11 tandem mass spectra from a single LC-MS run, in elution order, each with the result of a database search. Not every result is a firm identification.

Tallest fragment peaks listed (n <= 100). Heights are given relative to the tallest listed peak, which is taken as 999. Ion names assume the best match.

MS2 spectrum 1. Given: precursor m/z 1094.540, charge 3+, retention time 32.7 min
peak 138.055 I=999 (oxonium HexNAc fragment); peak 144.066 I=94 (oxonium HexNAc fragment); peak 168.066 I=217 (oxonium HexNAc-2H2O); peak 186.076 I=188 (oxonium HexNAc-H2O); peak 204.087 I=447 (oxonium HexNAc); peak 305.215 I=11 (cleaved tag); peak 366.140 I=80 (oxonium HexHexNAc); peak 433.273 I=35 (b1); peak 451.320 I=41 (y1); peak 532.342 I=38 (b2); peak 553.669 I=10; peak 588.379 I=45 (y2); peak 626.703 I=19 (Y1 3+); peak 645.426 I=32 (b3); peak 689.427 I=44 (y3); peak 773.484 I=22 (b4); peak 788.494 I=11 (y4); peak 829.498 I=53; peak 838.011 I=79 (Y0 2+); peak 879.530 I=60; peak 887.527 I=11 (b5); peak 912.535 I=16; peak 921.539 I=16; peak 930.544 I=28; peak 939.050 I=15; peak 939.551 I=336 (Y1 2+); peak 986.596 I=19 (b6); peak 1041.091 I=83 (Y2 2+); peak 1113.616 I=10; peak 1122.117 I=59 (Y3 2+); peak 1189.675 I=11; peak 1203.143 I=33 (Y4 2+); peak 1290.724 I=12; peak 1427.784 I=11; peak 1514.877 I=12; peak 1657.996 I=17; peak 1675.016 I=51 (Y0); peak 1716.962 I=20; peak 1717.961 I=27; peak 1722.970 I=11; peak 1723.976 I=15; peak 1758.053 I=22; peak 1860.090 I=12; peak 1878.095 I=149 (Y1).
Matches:
1) [TMTpro]-QVIQNVTHK[TMTpro] with an N-glycan of about 1607 Da, composition not settled (90%)

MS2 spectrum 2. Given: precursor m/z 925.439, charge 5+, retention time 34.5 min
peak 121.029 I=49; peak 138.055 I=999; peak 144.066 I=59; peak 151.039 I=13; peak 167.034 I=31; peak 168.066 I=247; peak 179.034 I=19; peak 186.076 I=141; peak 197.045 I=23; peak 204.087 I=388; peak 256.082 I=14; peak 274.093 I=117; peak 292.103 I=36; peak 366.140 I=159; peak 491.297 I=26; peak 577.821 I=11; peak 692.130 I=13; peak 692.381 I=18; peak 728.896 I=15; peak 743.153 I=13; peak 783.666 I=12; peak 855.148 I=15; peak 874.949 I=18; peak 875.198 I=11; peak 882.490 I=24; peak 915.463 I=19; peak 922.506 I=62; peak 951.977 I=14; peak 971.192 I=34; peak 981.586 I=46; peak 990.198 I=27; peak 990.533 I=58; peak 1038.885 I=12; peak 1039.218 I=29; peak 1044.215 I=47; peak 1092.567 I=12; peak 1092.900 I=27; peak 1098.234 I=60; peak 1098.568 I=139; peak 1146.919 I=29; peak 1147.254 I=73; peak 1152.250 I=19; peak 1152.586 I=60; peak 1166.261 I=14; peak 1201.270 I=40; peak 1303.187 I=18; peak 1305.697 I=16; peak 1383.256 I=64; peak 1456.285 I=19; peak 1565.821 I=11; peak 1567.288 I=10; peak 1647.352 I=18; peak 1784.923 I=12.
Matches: not identified

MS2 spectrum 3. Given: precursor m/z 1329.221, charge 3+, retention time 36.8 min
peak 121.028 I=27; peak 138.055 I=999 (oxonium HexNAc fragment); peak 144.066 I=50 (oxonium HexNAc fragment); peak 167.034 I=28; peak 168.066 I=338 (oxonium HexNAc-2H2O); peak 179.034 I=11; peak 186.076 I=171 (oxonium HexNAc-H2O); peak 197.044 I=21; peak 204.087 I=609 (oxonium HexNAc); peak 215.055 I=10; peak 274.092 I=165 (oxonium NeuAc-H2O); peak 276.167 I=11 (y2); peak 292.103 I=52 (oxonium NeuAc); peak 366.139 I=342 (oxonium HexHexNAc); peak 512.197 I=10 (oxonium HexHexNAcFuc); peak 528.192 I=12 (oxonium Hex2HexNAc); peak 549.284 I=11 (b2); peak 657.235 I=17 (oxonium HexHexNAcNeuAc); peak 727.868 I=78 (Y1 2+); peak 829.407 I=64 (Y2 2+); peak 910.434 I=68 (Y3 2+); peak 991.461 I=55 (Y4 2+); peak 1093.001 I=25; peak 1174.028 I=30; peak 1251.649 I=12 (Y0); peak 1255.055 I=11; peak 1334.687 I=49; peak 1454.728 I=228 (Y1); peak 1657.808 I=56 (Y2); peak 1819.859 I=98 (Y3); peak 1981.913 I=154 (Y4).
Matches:
1) [TMTpro]-EDALNETR carrying about 2733 Da of N-glycan of unsettled composition, taking the precursor as the M+1 isotope peak (90%)

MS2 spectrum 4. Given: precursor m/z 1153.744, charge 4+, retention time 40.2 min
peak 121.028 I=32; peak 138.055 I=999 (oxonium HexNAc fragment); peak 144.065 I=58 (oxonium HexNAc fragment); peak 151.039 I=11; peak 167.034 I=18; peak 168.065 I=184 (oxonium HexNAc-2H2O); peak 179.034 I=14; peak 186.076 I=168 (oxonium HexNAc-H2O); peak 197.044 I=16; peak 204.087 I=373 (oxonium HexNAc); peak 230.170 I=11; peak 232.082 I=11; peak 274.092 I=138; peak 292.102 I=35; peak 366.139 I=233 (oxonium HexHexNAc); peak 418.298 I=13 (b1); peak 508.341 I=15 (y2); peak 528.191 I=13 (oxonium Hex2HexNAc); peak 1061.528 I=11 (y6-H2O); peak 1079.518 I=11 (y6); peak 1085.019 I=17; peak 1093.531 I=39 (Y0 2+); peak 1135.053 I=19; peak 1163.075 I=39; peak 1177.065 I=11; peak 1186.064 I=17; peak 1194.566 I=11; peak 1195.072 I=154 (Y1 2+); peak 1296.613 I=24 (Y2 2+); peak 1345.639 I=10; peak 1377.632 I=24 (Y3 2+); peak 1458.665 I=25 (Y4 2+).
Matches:
1) [TMTpro]-ISEENETTC[Carbamidomethyl]YM[Oxidation]GK[TMTpro] carrying about 2426 Da of N-glycan of unsettled composition (90%)

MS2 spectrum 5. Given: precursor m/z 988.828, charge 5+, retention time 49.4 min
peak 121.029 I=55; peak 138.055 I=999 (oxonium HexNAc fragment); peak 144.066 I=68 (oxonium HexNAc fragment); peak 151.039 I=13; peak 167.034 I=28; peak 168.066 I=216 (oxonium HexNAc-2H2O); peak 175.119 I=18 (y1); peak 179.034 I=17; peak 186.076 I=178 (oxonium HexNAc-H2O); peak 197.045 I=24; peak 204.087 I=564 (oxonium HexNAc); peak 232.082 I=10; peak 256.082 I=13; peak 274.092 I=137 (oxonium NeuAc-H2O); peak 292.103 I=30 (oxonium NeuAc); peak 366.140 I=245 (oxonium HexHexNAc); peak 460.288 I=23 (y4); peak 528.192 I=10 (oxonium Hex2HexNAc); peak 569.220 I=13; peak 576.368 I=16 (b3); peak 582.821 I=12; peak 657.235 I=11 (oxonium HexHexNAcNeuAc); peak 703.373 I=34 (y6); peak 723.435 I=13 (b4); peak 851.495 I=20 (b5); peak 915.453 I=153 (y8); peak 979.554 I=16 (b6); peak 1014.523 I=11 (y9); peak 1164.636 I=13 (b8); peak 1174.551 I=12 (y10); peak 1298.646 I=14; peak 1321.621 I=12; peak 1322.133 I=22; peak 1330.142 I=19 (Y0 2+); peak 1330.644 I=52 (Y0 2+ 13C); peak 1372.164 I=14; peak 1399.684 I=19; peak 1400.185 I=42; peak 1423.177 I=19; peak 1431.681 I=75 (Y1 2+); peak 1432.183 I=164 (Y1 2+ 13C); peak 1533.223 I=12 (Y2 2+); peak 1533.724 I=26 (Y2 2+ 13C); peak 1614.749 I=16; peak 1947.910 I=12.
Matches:
1) [TMTpro]-GLTFQQN[Glycan:HexNAc5Hex6NeuAc1]ASSM[Oxidation]C[Carbamidomethyl]VPDQDTAIR with an M+2 precursor (90%)
Matched intensity: 90% | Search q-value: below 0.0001

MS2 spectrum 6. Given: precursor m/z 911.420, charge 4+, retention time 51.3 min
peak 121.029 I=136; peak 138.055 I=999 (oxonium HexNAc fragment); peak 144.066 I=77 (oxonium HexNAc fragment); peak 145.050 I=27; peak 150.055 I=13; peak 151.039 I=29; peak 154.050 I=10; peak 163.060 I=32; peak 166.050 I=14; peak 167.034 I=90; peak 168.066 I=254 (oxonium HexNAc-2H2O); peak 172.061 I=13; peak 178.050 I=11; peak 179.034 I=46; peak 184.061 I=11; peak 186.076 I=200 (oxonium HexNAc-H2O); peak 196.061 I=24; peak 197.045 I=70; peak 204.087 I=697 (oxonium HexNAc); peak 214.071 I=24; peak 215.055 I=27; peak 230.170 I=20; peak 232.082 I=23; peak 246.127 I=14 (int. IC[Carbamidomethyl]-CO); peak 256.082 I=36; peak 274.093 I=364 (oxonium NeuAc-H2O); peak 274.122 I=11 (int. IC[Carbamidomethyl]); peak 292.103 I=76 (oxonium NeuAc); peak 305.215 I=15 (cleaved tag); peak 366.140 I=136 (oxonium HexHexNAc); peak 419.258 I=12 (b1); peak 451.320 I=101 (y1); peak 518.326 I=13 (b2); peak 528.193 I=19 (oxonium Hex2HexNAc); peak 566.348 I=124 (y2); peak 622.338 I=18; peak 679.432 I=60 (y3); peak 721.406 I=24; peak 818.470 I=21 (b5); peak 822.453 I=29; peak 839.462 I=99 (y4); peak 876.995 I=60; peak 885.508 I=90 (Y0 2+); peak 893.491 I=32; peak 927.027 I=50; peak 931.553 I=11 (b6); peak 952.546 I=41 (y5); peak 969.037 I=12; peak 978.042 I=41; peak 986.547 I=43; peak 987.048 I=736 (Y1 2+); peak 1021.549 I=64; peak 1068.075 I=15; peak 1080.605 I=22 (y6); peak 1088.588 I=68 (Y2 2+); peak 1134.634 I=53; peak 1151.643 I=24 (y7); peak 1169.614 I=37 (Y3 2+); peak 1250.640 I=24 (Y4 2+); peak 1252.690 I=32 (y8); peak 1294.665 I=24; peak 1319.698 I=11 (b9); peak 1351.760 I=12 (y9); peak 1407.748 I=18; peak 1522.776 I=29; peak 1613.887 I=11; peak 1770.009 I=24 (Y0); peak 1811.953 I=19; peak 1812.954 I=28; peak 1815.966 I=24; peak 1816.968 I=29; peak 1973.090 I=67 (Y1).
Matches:
1) [TMTpro]-N[Glycan:HexNAc3Hex6NeuAc1]VTAQIC[Carbamidomethyl]IDK[TMTpro] (90%)
Matched intensity: 78% | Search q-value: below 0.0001 | From protein: Collagen alpha-1(VI) chain (COL6A1, P12109) | Position in protein: 804-813

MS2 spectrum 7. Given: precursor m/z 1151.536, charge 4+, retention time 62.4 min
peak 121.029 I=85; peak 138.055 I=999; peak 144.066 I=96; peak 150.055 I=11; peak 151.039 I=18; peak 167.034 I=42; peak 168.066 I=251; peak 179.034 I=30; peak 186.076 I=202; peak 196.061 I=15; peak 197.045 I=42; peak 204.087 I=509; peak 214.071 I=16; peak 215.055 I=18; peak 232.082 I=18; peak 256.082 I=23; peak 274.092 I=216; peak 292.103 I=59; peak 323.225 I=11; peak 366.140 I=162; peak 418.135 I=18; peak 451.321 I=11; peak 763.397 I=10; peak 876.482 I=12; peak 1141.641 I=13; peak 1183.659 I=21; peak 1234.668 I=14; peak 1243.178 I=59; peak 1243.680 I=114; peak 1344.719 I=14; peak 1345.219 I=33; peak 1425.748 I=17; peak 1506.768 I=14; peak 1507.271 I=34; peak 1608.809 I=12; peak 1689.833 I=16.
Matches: unassigned

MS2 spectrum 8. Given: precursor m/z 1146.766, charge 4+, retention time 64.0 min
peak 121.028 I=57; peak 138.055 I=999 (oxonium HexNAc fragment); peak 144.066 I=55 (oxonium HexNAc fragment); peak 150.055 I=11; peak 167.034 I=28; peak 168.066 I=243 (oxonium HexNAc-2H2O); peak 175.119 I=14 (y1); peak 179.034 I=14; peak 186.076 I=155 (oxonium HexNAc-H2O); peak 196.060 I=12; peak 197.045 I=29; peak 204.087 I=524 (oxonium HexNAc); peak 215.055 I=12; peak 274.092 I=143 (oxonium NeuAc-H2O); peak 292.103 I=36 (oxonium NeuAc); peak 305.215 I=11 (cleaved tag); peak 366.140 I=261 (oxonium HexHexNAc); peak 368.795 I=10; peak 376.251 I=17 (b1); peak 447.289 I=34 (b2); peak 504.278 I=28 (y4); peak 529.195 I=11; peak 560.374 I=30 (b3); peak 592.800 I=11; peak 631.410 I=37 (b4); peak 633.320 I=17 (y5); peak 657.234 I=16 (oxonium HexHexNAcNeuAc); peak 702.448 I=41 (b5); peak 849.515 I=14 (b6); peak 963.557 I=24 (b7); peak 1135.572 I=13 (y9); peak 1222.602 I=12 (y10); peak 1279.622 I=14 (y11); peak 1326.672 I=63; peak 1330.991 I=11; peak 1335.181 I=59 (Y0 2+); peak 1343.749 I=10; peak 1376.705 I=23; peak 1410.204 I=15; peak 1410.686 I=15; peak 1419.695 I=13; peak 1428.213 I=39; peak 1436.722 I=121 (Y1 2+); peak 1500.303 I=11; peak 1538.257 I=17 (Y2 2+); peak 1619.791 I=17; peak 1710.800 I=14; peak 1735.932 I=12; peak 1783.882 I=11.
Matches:
1) [TMTpro]-AALAAFNAQNN[Glycan:HexNAc4Hex5NeuAc1]GSNFQLEEISR with an M+1 precursor (90%)
Matched intensity: 87% | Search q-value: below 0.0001 | From protein: Alpha-2-HS-glycoprotein (AHSG, P02765) | Position in protein: 166-187

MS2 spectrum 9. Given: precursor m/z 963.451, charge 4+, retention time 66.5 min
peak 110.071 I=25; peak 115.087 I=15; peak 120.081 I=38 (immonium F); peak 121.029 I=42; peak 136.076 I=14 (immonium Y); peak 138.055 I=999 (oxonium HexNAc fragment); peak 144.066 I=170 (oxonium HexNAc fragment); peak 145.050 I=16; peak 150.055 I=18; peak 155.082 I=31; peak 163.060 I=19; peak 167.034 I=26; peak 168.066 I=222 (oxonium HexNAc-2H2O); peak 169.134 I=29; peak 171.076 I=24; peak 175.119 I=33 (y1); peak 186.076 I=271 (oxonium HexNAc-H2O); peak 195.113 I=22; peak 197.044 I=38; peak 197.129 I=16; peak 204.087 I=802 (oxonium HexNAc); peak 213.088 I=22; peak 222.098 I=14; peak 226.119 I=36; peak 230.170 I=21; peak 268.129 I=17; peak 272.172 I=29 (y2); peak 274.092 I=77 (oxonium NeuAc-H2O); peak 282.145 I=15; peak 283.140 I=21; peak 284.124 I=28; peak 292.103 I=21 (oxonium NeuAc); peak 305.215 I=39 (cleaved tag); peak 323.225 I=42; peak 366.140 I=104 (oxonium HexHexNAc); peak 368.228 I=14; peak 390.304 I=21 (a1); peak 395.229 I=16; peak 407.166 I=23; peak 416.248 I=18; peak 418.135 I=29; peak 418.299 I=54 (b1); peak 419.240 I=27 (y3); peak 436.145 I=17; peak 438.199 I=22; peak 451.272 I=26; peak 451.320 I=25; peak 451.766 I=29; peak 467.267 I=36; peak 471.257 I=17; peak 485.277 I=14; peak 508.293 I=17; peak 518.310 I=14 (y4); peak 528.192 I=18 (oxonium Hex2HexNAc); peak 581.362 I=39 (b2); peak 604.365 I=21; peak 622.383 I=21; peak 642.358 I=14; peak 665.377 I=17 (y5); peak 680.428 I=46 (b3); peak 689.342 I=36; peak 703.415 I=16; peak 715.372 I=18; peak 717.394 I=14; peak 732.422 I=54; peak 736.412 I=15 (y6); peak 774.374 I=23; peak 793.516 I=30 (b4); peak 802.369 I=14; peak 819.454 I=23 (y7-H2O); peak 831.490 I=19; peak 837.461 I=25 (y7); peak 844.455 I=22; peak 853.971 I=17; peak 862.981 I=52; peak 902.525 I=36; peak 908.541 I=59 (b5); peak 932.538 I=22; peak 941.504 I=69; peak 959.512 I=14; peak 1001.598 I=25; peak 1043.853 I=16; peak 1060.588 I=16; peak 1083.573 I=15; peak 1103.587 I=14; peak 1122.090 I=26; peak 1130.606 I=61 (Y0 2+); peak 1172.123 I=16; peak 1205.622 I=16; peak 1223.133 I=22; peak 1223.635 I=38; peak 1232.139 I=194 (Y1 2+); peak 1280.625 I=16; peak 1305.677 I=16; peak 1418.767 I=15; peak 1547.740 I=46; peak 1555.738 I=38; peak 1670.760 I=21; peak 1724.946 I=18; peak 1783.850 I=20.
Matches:
1) [TMTpro]-IYVLDGTQN[Glycan:HexNAc4Hex3NeuAc1]DTAFVFPR with an M+1 precursor (90%)
Matched intensity: 67% | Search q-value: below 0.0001 | From protein: Olfactomedin-like protein 3 (OLFML3, Q9NRN5) | Position in protein: 169-185

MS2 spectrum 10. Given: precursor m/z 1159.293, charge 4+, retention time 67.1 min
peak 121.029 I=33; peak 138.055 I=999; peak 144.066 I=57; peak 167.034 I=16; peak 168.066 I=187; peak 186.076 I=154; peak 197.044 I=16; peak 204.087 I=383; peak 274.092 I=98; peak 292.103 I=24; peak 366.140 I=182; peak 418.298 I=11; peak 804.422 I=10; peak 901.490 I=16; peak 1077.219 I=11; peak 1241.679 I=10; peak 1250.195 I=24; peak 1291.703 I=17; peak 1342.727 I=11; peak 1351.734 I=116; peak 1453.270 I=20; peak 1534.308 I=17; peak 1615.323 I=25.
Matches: none found

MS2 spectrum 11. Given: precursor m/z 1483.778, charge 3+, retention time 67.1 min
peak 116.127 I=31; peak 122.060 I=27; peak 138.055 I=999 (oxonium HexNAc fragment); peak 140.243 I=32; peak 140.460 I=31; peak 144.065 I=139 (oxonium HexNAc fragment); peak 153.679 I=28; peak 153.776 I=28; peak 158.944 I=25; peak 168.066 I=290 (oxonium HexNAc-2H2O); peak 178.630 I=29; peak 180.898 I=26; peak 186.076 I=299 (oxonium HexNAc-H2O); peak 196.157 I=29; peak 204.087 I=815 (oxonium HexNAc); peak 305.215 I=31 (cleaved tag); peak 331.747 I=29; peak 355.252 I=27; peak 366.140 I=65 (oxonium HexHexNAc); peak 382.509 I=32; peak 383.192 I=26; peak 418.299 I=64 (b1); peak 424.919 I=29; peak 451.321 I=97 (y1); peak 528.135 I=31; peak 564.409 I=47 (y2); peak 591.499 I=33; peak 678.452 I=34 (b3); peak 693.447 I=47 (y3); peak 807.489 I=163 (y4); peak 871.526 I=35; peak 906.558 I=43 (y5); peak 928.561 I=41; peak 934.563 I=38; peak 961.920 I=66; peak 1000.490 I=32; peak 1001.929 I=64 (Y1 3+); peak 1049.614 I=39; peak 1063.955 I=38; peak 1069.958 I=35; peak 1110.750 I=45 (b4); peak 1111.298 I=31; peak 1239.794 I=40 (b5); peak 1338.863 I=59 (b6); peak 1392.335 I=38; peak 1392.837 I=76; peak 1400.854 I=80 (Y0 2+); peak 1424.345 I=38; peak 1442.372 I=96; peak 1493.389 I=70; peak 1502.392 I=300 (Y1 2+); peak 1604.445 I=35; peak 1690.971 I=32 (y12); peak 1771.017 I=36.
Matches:
1) [TMTpro]-IFLK[TMTpro]EVNDTLLVNELK[TMTpro] with an N-glycan of about 1648 Da, composition not settled, taking the precursor as the M+1 isotope peak (90%)

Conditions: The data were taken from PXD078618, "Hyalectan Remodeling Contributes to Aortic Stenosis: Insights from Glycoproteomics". The specimen is from Homo sapiens. Guanidine HCl extracts of valve leaflets; reduction, alkylation, trypsin/LysC digestion, C18 cleanup, TMTpro 16plex labelling, HILIC-Z glycopeptide enrichment into 16 fractions; nanoLC C18 on Orbitrap Ascend with HCD-alt-EThcD. The sample: material: aortic valve leaflet; extract: guanidine HCl extract, glycopeptide enriched (HILIC-Z); multiplexed groups: control valve, noncalcified and calcified regions of diseased valve, pooled reference. The peptides result from digestion with trypsin. Fragmentation was carried out by HCD, with Orbitrap Ascend as the instrument.